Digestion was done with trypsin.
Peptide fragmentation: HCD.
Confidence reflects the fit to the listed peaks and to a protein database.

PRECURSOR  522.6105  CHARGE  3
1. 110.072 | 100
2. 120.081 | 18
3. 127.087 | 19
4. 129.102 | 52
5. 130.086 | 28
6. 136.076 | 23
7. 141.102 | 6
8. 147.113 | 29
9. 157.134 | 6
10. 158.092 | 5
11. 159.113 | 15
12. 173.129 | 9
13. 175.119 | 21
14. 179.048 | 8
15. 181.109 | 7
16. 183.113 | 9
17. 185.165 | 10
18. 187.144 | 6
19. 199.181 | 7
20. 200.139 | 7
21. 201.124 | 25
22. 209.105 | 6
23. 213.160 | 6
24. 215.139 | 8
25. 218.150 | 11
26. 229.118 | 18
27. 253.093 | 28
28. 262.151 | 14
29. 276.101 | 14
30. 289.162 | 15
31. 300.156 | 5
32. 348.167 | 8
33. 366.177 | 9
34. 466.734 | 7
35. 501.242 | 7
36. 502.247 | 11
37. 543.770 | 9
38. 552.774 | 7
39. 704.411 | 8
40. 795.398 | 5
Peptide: HDILGSTAHATMLAK - 0.99
Calculated mass: 1564.8032 Da
Error: +4.2 ppm
Matched intensity: 61%
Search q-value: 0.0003
Order not fixed by the main ion series: H1-D2, L4-A8, M12-L13
Ion assignments:
* 110.07 = H immonium
* 129.10 = y1-18
* 130.09 = y1-17
* 147.11 = y1
* 181.11 = int(AH-28)
* 200.14 = y2-18
* 201.12 = y2-17
* 209.11 = int(AH)
* 218.15 = y2
* 229.12 = int(DI)
* 253.09 = b2
* 348.17 = b3-18
* 366.18 = b3
* 466.73 = b9^2
* 502.25 = b10^2
* 543.77 = b11-18^2
* 552.77 = b11^2
* 795.40 = b8